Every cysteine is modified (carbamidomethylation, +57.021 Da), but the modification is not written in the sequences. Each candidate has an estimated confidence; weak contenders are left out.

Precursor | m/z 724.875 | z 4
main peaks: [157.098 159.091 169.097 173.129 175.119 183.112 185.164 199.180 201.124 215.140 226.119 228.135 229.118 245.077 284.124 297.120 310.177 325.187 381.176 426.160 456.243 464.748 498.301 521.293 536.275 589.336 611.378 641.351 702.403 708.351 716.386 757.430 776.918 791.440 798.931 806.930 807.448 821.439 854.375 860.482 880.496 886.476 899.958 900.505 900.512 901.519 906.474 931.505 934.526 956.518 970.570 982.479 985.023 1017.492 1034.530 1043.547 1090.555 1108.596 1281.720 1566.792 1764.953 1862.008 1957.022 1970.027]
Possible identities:
#1 RLDIIDTTDTSVTLAWLKPEHDGGSR 90%
Elemental formula: C125H202N36O43 | Calculated monoisotopic mass: 2895.4726 Da | Matched intensity: 13% | Cleavages seen: 7 of 25 | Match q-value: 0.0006 | From protein: Titin isoform X1 (ttn.1, A0AC58GHJ4) | Protein's organism: Danio rerio | Precursor neutral mass: 2895.471 Da | Order not fixed by the main ion series: R1-I4, D6-D9, T10-V12, T13-L17, P19-S25
Marked peaks: y8 at 854.375, y1 at 175.119, y14 at 1566.792, b9 at 1043.547, y9 at 982.479, b8-17^2 at 456.243, b4 at 498.301, imm. W at 159.091, b5 at 611.378

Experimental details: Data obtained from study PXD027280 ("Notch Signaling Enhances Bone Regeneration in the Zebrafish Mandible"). Sample origin: Danio rerio. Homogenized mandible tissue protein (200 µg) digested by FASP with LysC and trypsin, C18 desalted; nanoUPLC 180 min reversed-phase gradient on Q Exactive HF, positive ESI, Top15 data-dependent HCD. The sample: material: regenerating mandible tissue. Protease for the digest: trypsin. Source instrument: Q Exactive HF. Fragment peaks have been charge-reduced to 1+ wherever their charge could be determined.